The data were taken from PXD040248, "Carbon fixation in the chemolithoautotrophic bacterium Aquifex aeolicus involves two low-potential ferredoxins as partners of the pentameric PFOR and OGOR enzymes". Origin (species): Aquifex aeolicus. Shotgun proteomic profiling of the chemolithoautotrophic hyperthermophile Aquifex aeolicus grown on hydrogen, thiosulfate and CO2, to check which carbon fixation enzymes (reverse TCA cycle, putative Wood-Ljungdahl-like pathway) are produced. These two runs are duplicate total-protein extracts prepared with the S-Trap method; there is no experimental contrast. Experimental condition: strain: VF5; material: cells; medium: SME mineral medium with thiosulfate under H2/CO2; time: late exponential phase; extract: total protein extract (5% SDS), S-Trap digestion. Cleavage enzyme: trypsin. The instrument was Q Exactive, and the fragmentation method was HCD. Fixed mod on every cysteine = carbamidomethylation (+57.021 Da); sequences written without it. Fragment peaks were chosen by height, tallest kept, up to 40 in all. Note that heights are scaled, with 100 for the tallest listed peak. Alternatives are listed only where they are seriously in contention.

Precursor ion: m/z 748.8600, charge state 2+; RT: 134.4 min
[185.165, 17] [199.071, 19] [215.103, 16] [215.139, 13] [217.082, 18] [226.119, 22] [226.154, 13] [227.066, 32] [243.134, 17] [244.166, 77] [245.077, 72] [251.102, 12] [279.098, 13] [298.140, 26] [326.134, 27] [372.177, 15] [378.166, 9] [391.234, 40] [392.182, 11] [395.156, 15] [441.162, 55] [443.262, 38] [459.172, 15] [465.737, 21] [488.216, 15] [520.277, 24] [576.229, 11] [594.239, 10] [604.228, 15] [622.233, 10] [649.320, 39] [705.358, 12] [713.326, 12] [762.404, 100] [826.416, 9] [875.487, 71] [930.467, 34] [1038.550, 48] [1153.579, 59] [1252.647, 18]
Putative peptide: EDVDYILEEFPK
Assignment confidence: secure
Precursor mass error: -1.9 ppm | Matched intensity: 77% | Cleavages seen: 9 of 11 | From protein: cysteine desulfurase (nifS2, O66947) | Location: 371-382 | Organism: Aquifex aeolicus | Neutral mass: 1495.705 Da | Specificity: one end was not made by the enzyme | Residues whose order the peaks leave open: E1-D2, P11-K12
Assignments: 215.103 (internal DV); 215.139 (internal LE-CO); 217.082 (a_2); 226.154 (y_2-H2O); 227.066 (b_2-H2O); 243.134 (internal LE); 244.166 (y_2); 245.077 (b_2); 251.102 (internal DY-CO); 279.098 (internal DY); 326.134 (b_3-H2O); 372.177 (internal LEE); 378.166 (internal VDY); 391.234 (y_3); 392.182 (internal DYI); 441.162 (b_4-H2O); 459.172 (b_4); 520.277 (y_4); 594.239 (a_5); 604.228 (b_5-H2O); 622.233 (b_5); 649.320 (y_5); 762.404 (y_6); 875.487 (y_7); 1038.550 (y_8); 1153.579 (y_9); 1252.647 (y_10)